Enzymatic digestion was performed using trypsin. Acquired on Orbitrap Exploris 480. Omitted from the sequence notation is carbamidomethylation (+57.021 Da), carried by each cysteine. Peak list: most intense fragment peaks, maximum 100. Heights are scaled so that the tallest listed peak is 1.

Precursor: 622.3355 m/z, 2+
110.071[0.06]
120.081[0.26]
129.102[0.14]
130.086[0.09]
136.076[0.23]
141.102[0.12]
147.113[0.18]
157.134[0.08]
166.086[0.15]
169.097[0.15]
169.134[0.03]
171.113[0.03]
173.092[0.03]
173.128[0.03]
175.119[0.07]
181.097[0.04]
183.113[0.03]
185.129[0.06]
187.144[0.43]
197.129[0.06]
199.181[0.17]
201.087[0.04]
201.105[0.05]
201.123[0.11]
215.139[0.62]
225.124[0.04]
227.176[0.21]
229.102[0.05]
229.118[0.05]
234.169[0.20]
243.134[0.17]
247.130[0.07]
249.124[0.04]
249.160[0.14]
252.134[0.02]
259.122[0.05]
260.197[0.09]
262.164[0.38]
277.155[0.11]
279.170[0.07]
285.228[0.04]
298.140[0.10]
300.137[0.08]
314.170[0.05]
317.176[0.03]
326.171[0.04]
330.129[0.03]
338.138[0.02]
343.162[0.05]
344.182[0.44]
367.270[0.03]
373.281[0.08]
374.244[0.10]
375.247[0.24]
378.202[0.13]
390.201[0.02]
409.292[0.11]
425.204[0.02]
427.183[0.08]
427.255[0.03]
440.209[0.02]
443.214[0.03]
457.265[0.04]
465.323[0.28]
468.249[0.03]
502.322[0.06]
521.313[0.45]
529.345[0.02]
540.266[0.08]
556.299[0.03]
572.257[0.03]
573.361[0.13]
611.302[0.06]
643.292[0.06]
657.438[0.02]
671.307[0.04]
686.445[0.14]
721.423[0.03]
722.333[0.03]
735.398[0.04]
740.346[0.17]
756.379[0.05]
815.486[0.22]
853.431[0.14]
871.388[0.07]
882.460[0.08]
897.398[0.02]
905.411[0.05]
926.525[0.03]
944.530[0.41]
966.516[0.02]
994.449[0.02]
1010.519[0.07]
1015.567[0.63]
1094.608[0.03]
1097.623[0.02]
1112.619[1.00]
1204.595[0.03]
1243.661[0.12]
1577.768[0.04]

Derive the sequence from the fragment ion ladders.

The precursor at m/z 622.3355 with charge 2+ has a neutral mass of 1242.656 Da.

The y series is read from the C-terminus and starts from water plus a proton (19.018):
y1 147.113: +128.095 = K
y2 260.197: +113.084 = L/I
y3 373.281: +113.084 = L/I
y4 502.322: +129.041 = E
y5 573.361: +71.039 = A
y6 686.445: +113.084 = L/I
y7 815.486: +129.041 = E
y8 944.530: +129.044 = E
y9 1015.567: +71.037 = A
y10 1112.619: +97.052 = P
Difference between MH+ and the last y ion: 131.04 = M

b series from the N-terminal end, starting value H+ (1.007):
b2 229.102: +228.095 = possibly D + L/I, or E + V, or M + P, or N + N
b3 300.137: +71.035 = A
b 671.307: +371.170 = an unassigned stretch
b 871.388: +200.081 = possibly A + E
Interval from the last b ion to the full peptide (MH+ less H2O): 354.27 = an unassigned stretch

Peptide match MPAEELAELLK; calc. mass 1242.653 Da. Note that the steps do not separate L from I.

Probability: 99%
Peak identities: y1-H2O = 129.102 | y1-NH3 = 130.086 | y1 = 147.113 | a2 = 201.105 | b2 = 229.102 | y2 = 260.197 | internal PAE = 298.140 | b3 = 300.137 | internal ELA = 314.170 | internal AEE = 330.129 | y3 = 373.281 | internal PAEE = 427.183 | internal LAEL = 427.255 | internal AEEL = 443.214 | y4 = 502.322 | internal PAEEL = 540.266 | y5 = 573.361 | internal PAEELA = 611.302 | b6 = 671.307 | y6 = 686.445 | y7 = 815.486 | b8 = 871.388 | y8-H2O = 926.525 | y8 = 944.530 | y9 = 1015.567 | y10-H2O = 1094.608 | y10 = 1112.619 | prec = 1243.661